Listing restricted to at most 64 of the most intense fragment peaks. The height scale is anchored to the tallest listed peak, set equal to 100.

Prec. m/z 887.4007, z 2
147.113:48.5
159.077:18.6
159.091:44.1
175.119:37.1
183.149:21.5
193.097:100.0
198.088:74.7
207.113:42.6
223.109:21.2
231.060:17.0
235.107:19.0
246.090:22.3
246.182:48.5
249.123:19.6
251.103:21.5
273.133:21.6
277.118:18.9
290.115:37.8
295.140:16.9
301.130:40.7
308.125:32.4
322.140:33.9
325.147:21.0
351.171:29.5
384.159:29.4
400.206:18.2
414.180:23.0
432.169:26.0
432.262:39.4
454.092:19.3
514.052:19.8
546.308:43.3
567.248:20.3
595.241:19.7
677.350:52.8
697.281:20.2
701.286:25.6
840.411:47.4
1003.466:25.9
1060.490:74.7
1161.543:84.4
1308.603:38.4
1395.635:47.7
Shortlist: no reliable match

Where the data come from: The study covers Homo sapiens and Mus musculus. Sample details: material: testis lysate; treatment: anti-WSB2 pull-down. Cleavage enzyme: trypsin. The instrument was Orbitrap Fusion Lumos. Note that fragments of known charge are reported as if singly charged.